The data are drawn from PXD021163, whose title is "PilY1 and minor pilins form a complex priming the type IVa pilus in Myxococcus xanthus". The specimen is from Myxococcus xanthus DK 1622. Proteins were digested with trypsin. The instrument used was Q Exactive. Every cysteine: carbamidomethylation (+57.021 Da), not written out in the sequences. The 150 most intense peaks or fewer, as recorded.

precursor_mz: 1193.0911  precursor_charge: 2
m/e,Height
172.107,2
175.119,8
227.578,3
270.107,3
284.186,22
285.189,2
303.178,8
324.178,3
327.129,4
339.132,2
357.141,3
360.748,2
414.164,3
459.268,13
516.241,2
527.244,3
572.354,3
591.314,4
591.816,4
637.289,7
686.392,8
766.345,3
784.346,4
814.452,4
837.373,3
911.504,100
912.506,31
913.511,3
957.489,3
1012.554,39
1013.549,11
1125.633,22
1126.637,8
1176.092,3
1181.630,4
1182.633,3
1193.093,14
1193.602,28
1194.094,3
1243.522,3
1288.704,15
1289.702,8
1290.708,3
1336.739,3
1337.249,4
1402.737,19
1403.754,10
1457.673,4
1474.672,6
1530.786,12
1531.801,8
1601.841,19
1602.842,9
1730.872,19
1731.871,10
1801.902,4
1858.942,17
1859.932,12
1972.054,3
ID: GPGDSLGAEAQNYLTPGANLGVGAR
Assignment confidence: 99%
Modifications: none | Calculated mass: 2384.1721 Da | Precursor mass error: -1.8 ppm | Explained intensity: 87% | Cleavages seen: 18 of 24 | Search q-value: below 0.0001 | From protein: Outer membrane beta-barrel domain-containing protein (MXAN_2540, Q1D9B4) | Residues: 184-208 | Order taken from the database: G1-D4, G17-A18, G21-V22, G23-A24
Peaks accounted for: y1 at 175.119; internal-PGD at 270.107; y3 at 303.178; b4 at 327.129; internal-PGDS at 357.141; b5 at 414.164; y5 at 459.268; b6 at 527.244; y6 at 572.354; b8-H2O at 637.289; y7 at 686.392; b9-H2O at 766.345; b9 at 784.346; y9 at 814.452; b10-H2O at 837.373; y10 at 911.504; y10 M+1 at 912.506; y10 M+2 at 913.511; y11 at 1012.554; y11 M+1 at 1013.549; y12 at 1125.633; y12 M+1 at 1126.637; precursor^2+ at 1193.093; precursor^2+ M+1 at 1193.602; precursor^2+ M+2 at 1194.094; b13-NH3 at 1243.522; y13 at 1288.704; y13 M+1 at 1289.702; y13 M+2 at 1290.708; y14 at 1402.737; b15-NH3 at 1457.673; b15 at 1474.672; y15 at 1530.786; y15 M+1 at 1531.801; y16 at 1601.841; y16 M+1 at 1602.842; y17 at 1730.872; y17 M+1 at 1731.871; y18 at 1801.902; y19 at 1858.942; y19 M+1 at 1859.932